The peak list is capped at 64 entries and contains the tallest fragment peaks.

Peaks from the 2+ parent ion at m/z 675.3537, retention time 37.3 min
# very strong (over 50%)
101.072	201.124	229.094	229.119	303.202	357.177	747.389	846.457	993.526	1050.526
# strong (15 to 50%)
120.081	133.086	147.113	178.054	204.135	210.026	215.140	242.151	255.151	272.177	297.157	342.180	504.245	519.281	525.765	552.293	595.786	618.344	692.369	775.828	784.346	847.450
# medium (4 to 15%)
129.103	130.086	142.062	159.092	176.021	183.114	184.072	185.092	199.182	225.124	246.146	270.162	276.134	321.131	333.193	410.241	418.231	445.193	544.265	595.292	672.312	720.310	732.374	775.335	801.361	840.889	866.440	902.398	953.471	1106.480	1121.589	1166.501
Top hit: DLQFVEVTD[Carbamidomethyl]VK (confidence 0.25) or another sequence or form (confidence 0.75)
Observed mass: 1348.693 Da
Identified fragments: {"147.113": "y1+ +K", "418.231": "y3+ +D[Carbamidomethyl]V", "519.281": "y4+ +T", "618.344": "y5+ +V", "747.389": "y6+ +E", "846.457": "y7+ +V", "993.526": "y8+ +F", "1121.589": "y9+ +Q", "229.119": "b2+ +DL", "357.177": "b3+ +Q", "504.245": "b4+ +F", "129.103": "y1-H2O+", "130.086": "y1-NH3+", "552.293": "y9-H2O++", "201.124": "a2+", "242.151": "internal LQ", "276.134": "internal QF", "101.072": "Imm-Q", "120.081": "Imm-F"}

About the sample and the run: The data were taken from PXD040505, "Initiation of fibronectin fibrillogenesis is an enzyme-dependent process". The sample is from Homo sapiens. The study asks whether fibronectin fibril formation starts with an enzyme-dependent step before force transmission, namely fibronectin oxidation by lysyl oxidase family members. Mass spectrometry was used to detect oxidation of lysine residues on fibronectin. Peptides were produced with trypsin as the protease. Acquired with HCD fragmentation.